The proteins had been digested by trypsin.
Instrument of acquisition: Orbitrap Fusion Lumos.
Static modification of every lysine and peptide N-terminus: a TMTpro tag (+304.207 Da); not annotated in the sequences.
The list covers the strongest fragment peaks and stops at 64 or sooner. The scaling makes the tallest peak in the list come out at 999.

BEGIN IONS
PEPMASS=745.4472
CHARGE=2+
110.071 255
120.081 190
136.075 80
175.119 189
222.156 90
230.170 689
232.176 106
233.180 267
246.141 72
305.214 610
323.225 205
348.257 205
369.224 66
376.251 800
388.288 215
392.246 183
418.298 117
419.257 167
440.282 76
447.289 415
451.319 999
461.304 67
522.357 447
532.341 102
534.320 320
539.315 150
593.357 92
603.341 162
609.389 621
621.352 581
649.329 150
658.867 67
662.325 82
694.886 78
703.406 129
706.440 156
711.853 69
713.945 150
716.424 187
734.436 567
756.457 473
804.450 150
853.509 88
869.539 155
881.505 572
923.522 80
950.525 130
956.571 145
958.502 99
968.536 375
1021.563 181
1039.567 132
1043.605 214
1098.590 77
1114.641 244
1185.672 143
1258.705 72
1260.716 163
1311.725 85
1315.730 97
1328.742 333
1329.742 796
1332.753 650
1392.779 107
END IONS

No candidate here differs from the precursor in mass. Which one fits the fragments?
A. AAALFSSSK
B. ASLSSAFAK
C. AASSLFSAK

C
Counting the matched b and y ions gives 6 for A, 6 for B and 16 for C.

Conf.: high
Marked peaks: 120.081 is Imm-F, 305.214 is intact tag, 348.257 is a1, 376.251 is b1, 447.289 is b2, 451.319 is y1, 522.357 is y2, 534.320 is b3, 593.357 is a4, 603.341 is b4-H2O, 609.389 is y3, 621.352 is b4, 706.440 is a5, 716.424 is b5-H2O, 734.436 is b5, 756.457 is y4, 853.509 is a6, 869.539 is y5, 881.505 is b6, 950.525 is b7-H2O, 956.571 is y6, 968.536 is b7, 1021.563 is b8-H2O, 1039.567 is b8, 1043.605 is y7, 1114.641 is y8